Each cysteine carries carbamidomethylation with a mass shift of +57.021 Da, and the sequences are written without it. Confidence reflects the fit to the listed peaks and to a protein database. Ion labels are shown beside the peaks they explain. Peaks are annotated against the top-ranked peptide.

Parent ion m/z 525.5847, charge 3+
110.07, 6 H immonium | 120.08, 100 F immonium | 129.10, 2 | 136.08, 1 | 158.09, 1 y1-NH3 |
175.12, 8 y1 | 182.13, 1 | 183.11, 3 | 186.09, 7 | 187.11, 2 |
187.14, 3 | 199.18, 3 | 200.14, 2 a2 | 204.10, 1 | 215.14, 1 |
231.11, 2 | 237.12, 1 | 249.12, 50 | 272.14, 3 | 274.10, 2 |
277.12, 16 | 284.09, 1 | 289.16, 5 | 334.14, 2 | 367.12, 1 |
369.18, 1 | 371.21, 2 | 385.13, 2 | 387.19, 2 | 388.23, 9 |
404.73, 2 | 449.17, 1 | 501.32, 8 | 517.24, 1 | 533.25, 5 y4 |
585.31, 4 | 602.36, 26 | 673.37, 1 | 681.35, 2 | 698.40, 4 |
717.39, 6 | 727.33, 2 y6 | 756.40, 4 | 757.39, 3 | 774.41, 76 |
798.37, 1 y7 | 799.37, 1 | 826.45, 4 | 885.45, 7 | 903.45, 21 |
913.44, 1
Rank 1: QVDVTSFAGHPCTR
Reliability: 90%
Lower-ranked matches: none in contention
Bond coverage: 4 of 13
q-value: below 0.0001
Protein: Agrin (AGRN, O00468)
Residues: 1811-1824
Precursor neutral mass: 1573.732 Da

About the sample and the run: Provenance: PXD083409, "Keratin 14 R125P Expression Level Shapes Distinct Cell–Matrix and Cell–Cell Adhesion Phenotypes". Material from Homo sapiens was analysed. Cells grown 72 h, crosslinked with DTBP, lysed in RIPA, cell bodies washed off, adhesion complexes scraped, acetone-precipitated, in-gel trypsin digested; nanoLC-MS/MS (UltiMate 3000, Q Exactive HF, 60 min gradient), Mascot/Scaffold spectral counting. Sample conditions: material: integrin adhesion complexes from keratinocytes; time: 72 h culture; extract: DTBP-crosslinked integrin adhesion complex isolation, in-gel trypsin digestion. Digestion protease: trypsin. Measurements were performed with Q Exactive HF as the instrument.